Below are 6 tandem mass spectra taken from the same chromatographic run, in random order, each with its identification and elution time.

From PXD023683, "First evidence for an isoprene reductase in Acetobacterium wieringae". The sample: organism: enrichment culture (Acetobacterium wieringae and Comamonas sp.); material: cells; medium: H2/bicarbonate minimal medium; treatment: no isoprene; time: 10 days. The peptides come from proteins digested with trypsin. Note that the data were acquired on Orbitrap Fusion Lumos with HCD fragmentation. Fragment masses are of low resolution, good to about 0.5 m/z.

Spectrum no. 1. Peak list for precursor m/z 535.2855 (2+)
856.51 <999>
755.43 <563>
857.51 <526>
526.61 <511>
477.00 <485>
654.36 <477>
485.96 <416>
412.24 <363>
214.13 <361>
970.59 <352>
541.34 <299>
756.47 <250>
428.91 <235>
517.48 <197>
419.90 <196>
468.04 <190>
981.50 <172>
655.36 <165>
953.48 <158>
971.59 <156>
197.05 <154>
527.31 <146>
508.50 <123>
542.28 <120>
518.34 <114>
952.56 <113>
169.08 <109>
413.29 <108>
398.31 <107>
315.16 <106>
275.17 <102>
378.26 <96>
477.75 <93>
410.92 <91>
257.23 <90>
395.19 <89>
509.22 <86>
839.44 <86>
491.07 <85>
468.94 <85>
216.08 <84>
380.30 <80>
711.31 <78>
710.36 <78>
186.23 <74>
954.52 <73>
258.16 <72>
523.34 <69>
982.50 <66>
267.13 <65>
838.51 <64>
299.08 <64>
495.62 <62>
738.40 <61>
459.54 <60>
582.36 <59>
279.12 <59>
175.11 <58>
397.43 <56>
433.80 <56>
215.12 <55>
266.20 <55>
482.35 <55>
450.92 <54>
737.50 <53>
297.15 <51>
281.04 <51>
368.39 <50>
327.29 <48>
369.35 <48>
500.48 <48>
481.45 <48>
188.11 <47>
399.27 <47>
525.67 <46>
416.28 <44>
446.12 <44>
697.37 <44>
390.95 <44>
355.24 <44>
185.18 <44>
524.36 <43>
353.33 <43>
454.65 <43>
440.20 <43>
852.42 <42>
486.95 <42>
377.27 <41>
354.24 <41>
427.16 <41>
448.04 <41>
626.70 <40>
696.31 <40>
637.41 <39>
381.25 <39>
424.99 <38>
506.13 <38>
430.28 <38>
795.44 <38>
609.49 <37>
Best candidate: VNTTIEHQK
Match probability: 99%
Matched peaks: 186.23 a2; 197.05 b2-NH3; 214.13 b2; 257.23 y2-H2O; 275.17 y2; 297.15 b3-H2O; 315.16 b3; 378.26 y6++; 395.19 y3-NH3; 398.31 b4-H2O or b7++; 412.24 y3; 413.29 y3 M+1; 416.28 b4; 419.90 y7-H2O++; 428.91 y7++; 485.96 y8++; 523.34 y4-H2O; 526.61 precursor-H2O++; 541.34 y4; 542.28 y4 M+1; 654.36 y5; 655.36 y5 M+1; 737.50 y6-H2O; 738.40 y6-NH3; 755.43 y6; 756.47 y6 M+1; 795.44 b7; 838.51 y7-H2O; 839.44 y7-NH3; 856.51 y7; 857.51 y7 M+1; 952.56 y8-H2O; 953.48 y8-NH3; 954.52 y8-NH3 M+1; 970.59 y8; 971.59 y8 M+1
tR = 20.8 min

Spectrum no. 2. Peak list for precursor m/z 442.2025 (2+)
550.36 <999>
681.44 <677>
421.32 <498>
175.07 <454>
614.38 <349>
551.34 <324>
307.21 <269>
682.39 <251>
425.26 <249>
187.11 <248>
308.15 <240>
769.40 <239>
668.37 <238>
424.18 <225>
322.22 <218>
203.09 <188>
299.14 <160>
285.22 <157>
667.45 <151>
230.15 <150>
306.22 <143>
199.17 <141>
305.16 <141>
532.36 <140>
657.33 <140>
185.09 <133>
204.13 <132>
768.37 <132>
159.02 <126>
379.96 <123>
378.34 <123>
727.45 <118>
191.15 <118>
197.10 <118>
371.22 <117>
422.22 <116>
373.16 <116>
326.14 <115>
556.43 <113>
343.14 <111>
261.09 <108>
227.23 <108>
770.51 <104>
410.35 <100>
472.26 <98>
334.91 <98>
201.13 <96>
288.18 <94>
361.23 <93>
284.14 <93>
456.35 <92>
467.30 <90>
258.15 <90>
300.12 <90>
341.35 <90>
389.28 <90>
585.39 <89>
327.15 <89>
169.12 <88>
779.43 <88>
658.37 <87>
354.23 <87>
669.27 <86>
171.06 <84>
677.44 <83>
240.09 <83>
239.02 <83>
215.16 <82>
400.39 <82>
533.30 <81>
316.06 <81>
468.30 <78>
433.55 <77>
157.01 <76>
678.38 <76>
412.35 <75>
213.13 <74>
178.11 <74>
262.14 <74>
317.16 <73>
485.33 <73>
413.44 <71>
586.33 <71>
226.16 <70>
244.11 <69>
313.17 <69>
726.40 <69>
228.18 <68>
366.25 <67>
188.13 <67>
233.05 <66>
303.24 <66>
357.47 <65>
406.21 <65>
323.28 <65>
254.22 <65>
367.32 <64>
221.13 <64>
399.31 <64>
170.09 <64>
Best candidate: DSMEVFR
Match probability: 99%
Matched peaks: 175.07 a2 or y1; 185.09 b2-H2O; 203.09 b2; 305.16 y2-NH3; 306.22 a3; 316.06 b3-H2O; 322.22 y2; 421.32 y3; 422.22 y3 M+1; 532.36 y4-H2O; 550.36 y4; 551.34 y4 M+1; 681.44 y5; 682.39 y5 M+1; 768.37 y6
tR = 30.1 min

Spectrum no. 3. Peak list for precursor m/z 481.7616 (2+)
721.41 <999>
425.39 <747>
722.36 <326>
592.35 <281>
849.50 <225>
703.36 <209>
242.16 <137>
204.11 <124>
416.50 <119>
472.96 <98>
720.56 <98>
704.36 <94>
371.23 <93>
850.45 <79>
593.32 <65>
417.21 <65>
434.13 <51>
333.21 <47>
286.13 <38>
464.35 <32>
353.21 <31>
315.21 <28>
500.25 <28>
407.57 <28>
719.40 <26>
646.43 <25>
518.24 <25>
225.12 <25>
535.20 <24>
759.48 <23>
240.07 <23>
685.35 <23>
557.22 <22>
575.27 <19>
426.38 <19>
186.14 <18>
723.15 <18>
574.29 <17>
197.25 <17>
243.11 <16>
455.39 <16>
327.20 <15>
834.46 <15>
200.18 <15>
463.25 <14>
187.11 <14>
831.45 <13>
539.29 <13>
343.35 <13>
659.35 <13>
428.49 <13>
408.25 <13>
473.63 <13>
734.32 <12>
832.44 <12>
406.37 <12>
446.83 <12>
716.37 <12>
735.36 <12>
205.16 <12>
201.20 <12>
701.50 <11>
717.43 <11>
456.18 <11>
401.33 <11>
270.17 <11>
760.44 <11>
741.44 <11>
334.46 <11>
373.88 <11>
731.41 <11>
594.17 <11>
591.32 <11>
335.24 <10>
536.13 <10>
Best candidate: IKEGTTEGK
Match probability: 99%
Matched peaks: 204.11 y2; 225.12 b2-NH3; 242.16 b2; 315.21 y3-H2O; 333.21 y3; 353.21 b3-H2O; 371.23 b3; 416.50 y8-H2O++; 417.21 y4-NH3; 425.39 y8++; 434.13 y4; 472.96 precursor-H2O++; 518.24 y5-NH3; 535.20 y5; 536.13 y5 M+1; 592.35 y6; 593.32 y6 M+1; 703.36 y7-H2O; 721.41 y7; 722.36 y7 M+1; 759.48 b7; 760.44 b7 M+1; 849.50 y8; 850.45 y8 M+1
tR = 18.4 min

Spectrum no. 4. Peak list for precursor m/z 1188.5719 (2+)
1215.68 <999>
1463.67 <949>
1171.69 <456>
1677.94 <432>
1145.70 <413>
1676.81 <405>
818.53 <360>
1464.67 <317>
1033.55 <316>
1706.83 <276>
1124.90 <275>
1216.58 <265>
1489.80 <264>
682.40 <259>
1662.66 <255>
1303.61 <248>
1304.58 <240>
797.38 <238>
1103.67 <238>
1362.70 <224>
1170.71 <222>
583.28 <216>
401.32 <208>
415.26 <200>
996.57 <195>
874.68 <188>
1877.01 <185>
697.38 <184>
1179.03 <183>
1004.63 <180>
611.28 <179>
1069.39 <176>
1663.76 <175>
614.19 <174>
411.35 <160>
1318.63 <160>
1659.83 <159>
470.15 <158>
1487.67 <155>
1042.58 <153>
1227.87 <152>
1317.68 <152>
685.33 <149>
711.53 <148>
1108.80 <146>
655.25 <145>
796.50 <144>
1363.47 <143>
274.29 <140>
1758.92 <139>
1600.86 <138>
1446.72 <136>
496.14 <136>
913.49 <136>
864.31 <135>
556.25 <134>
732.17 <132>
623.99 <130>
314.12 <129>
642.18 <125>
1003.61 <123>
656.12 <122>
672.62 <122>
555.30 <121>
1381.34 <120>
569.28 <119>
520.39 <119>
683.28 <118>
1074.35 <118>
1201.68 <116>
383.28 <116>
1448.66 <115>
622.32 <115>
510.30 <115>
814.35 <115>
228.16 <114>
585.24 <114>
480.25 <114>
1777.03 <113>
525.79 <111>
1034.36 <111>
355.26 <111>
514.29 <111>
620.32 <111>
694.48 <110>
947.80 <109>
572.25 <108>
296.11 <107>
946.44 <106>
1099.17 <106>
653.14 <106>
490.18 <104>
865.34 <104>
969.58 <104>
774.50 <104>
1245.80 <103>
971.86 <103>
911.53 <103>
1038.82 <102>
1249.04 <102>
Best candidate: IGEEATVNVTFPDEYHAENLK
Match probability: 99%
Matched peaks: 401.32 a4; 411.35 b4-H2O; 556.25 y5-H2O; 583.28 b6-H2O; 682.40 b7-H2O; 683.28 b7-H2O M+1; 694.48 y6-NH3; 711.53 y6; 796.50 b8-H2O; 797.38 b8-NH3; 814.35 b8; 874.68 y7; 913.49 b9; 996.57 b10-H2O; 1003.61 y8; 1103.67 y19++; 1215.68 y10; 1216.58 y10 M+1; 1362.70 y11; 1446.72 y12-NH3; 1463.67 y12; 1464.67 y12 M+1; 1659.83 y14-NH3; 1676.81 y14; 1677.94 y14 M+1; 1877.01 y16
tR = 33.4 min

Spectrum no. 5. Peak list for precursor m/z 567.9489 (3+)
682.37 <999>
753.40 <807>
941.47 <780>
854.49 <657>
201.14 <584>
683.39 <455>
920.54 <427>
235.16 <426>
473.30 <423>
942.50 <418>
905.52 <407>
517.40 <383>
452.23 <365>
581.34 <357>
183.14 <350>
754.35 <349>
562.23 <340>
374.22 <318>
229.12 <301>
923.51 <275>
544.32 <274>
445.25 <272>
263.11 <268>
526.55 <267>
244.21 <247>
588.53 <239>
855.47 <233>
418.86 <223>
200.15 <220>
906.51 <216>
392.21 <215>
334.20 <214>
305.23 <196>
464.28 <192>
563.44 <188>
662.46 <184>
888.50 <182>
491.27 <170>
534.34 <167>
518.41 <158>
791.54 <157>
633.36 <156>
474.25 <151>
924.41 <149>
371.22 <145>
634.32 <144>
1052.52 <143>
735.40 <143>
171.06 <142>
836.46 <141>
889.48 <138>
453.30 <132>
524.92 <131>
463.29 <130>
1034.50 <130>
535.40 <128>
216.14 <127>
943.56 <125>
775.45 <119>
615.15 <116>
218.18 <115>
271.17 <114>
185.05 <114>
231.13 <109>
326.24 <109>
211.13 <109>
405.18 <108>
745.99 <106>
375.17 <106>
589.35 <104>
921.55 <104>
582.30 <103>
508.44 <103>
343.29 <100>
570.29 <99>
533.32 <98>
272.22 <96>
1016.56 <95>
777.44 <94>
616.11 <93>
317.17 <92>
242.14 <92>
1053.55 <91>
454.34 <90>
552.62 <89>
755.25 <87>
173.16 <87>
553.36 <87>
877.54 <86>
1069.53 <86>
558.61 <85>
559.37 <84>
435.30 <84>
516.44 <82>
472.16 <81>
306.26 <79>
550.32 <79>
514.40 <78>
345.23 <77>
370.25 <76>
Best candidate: EVYVAAQSTATEFSAK
Match probability: 99%
Matched peaks: 200.15 y2-H2O; 201.14 a2; 211.13 b2-H2O; 218.18 y2; 229.12 b2; 305.23 y3; 374.22 b3-H2O; 375.17 b3-H2O M+1; 392.21 b3; 452.23 y4; 453.30 y4 M+1; 473.30 b4-H2O; 474.25 b4-H2O M+1; 491.27 b4; 534.34 a5; 544.32 b5-H2O; 581.34 y5; 582.30 y5 M+1; 633.36 b6; 682.37 y6; 683.39 y6 M+1; 735.40 y7-H2O; 753.40 y7; 754.35 y7 M+1; 854.49 y8; 855.47 y8 M+1; 941.47 y9; 942.50 y9 M+1; 1069.53 y10
tR = 30.5 min

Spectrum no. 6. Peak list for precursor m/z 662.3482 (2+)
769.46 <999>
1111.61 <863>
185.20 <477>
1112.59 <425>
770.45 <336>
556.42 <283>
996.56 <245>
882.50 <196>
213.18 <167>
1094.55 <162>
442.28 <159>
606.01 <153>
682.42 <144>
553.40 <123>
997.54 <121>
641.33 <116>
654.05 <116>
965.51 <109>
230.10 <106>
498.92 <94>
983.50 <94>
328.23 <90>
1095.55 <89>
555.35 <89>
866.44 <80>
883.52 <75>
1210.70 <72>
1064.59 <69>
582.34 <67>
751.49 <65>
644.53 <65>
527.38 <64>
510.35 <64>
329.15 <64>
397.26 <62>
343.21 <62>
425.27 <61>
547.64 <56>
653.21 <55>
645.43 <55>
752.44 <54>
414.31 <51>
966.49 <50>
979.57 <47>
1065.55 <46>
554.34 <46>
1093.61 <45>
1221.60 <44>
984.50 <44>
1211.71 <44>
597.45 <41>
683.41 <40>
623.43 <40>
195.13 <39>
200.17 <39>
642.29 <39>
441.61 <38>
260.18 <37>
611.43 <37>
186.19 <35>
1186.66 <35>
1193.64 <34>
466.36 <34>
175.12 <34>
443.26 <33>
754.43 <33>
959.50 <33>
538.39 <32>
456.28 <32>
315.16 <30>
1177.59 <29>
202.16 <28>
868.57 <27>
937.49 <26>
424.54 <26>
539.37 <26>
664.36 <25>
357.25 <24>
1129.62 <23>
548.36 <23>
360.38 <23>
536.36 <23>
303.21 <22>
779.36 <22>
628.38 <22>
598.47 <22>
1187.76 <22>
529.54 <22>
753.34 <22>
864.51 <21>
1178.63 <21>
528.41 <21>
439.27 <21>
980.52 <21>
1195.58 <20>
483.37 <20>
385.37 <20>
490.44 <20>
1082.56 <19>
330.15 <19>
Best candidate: LVDNISESYRK
Match probability: 99%
Matched peaks: 185.20 a2; 195.13 b2-H2O; 213.18 b2; 303.21 y2; 328.23 b3; 414.31 a4; 425.27 b4-NH3; 442.28 b4; 443.26 b4 M+1; 466.36 y3; 498.92 y8++; 527.38 a5; 536.36 y4-NH3; 538.39 b5-NH3; 553.40 y4; 554.34 y4 M+1; 555.35 b5; 556.42 y9++; 606.01 y10++; 664.36 y5-H2O; 682.42 y5; 683.41 y5 M+1; 751.49 y6-H2O; 754.43 b7-NH3; 769.46 y6; 770.45 y6 M+1; 864.51 y7-H2O; 882.50 y7; 883.52 y7 M+1; 979.57 y8-NH3; 980.52 y8-NH3 M+1; 996.56 y8; 997.54 y8 M+1; 1093.61 y9-H2O; 1094.55 y9-NH3; 1095.55 y9-NH3 M+1; 1111.61 y9; 1112.59 y9 M+1; 1177.59 b10; 1178.63 b10 M+1; 1193.64 y10-NH3; 1210.70 y10; 1211.71 y10 M+1
tR = 26.0 min